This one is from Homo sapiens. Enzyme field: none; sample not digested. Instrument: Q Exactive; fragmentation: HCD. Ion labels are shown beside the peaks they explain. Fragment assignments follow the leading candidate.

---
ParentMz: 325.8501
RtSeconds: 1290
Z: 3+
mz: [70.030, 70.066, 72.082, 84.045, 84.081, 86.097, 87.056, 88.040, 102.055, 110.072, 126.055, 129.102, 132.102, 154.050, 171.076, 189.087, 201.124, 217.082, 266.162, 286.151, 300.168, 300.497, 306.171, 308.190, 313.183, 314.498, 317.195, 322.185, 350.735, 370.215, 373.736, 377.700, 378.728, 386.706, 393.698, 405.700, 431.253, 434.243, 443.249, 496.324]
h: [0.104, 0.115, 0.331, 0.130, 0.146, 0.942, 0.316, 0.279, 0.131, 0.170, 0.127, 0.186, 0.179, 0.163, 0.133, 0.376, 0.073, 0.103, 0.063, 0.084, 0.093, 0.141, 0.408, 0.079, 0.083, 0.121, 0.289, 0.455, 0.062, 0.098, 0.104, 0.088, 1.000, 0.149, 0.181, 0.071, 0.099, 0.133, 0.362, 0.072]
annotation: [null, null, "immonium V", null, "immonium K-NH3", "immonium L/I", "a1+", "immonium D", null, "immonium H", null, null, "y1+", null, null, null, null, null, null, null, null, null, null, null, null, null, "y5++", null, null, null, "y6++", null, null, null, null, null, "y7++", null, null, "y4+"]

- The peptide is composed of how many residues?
  Its length is 8 residues.

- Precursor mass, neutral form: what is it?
  974.528 Da, i.e. (m/z − 1.00728) × 3.

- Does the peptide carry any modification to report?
  No, there is none to report.

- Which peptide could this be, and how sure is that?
  NDIHHKVL - 99%

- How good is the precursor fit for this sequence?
  Error in ppm: -1.3 (calculated m/z 325.8505).